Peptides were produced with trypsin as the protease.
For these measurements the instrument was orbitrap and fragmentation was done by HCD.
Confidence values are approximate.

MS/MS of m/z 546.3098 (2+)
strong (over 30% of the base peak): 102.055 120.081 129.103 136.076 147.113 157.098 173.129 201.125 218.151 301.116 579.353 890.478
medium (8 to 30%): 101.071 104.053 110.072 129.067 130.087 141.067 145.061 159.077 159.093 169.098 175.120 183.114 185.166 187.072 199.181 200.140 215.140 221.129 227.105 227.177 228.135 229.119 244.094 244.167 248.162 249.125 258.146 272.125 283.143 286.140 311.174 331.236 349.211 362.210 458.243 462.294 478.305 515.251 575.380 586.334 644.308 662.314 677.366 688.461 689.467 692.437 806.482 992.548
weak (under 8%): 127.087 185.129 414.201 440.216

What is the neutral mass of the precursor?
It comes to 1090.605 Da, via (m/z − 1.00728) × 2.

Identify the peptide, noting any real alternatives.
VGENITFIAK [0.99]

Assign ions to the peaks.
129.103: a2, 147.113: y1, 157.098: b2, 120.081: imm. F, 218.151: y2, 579.353: y5, 102.055: imm. E, 201.125: y2-17, 301.116: internal GEN, 992.548: y9, 478.305: y4, 130.087: y1-17, 331.236: y3, 200.140: y2-18, 362.210: internal ITF, 806.482: y7, 692.437: y6, 286.140: b3, 258.146: a3, 414.201: internal GENI

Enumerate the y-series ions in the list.
y1, y2, y3, y4, y5, y6, y7 and y9.

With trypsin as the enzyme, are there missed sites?
It has none.

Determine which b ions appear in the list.
b2 and b3.